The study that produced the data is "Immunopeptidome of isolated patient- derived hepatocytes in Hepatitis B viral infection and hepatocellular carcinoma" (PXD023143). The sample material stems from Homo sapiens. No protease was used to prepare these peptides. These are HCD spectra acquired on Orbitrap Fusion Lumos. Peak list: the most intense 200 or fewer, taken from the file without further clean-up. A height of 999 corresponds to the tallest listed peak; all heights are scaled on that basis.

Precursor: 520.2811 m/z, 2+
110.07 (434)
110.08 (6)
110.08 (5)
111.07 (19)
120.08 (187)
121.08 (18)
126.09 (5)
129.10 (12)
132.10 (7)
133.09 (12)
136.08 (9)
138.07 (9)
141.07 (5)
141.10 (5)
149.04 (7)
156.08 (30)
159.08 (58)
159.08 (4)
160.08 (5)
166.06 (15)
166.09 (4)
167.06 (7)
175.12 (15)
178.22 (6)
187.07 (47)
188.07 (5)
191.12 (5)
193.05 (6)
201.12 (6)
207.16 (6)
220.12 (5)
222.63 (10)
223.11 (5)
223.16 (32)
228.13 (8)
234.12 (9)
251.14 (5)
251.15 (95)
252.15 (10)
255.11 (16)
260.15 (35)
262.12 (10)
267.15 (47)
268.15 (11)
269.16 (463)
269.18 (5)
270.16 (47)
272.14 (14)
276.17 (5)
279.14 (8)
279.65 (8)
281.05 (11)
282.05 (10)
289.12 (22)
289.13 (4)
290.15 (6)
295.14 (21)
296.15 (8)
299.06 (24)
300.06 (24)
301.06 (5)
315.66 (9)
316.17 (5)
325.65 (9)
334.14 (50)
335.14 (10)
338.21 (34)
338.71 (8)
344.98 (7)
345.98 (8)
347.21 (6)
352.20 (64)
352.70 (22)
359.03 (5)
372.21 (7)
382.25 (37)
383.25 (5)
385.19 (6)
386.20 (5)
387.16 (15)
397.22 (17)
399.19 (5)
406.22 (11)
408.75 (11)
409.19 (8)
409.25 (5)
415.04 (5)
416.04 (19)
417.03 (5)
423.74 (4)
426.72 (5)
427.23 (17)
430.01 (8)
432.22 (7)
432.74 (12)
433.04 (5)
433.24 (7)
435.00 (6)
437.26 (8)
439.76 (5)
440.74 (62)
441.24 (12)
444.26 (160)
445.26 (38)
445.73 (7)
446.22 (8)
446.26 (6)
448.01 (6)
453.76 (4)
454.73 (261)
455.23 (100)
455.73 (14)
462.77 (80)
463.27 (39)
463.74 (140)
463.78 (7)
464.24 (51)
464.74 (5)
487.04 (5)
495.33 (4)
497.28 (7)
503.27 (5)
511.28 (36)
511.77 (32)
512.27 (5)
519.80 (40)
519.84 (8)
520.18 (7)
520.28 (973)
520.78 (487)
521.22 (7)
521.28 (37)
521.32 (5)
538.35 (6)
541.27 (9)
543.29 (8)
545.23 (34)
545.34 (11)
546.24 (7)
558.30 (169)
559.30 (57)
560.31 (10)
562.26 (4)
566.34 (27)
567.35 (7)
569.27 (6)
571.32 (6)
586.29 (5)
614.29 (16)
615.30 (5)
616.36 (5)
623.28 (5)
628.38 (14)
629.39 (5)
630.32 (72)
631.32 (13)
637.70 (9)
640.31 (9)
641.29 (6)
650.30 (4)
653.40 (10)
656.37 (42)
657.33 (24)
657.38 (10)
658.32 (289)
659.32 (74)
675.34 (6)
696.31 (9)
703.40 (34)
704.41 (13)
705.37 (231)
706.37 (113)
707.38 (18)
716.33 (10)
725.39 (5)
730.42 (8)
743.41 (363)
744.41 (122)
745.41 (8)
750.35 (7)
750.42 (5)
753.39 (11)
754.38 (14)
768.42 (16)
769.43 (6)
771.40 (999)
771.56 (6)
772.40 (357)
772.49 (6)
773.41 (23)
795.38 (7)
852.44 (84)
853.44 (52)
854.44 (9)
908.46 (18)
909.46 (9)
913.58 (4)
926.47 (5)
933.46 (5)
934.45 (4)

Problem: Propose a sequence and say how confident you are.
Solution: DRDGTIIHL
How sure: high, 99%
Other candidates: none

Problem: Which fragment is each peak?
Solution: 110.07 -> imm. H | 111.07 -> imm. H isotope | 132.10 -> y1 | 141.07 -> int(GT-H2O) | 159.08 -> int(GT) | 160.08 -> int(GT) isotope | 251.15 -> y2-H2O | 252.15 -> y2-H2O isotope | 255.11 -> b2-NH3 | 269.16 -> y2 | 270.16 -> y2 isotope | 272.14 -> b2 | 382.25 -> y3 | 383.25 -> y3 isotope | 386.20 -> b7++ | 387.16 -> b3 | 445.73 -> b8-H2O++ | 446.22 -> b8-NH3++ | 453.76 -> y8-H2O++ | 454.73 -> b8++ | 455.23 -> b8++ isotope | 455.73 -> b8++ 2nd isotope | 462.77 -> y8++ | 463.27 -> y8++ isotope | 495.33 -> y4 | 511.28 -> p-H2O++ | 511.77 -> p-H2O++ isotope | 520.28 -> p++ | 520.78 -> p++ isotope | 521.28 -> p++ 2nd isotope | 545.23 -> b5 | 546.24 -> b5 isotope | 630.32 -> a6 | 631.32 -> a6 isotope | 640.31 -> b6-H2O | 641.29 -> b6-NH3 | 653.40 -> y6 | 658.32 -> b6 | 659.32 -> b6 isotope | 743.41 -> a7 | 744.41 -> a7 isotope | 745.41 -> a7 2nd isotope | 750.42 -> y7-H2O | 753.39 -> b7-H2O | 754.38 -> b7-NH3 | 768.42 -> y7 | 769.43 -> y7 isotope | 771.40 -> b7 | 772.40 -> b7 isotope | 773.41 -> b7 2nd isotope | 908.46 -> b8 | 909.46 -> b8 isotope

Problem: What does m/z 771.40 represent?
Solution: You are looking at b7 at m/z 771.40, which corresponds to the first 7 residues (DRDGTII), charge 1+.

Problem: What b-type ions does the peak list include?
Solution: b2, b3, b5, b6, b7 and b8.

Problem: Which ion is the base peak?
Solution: m/z 771.40: b7, the first 7 residues (DRDGTII), charge 1+.

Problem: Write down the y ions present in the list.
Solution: y1, y2, y3, y4, y6, y7 and y8.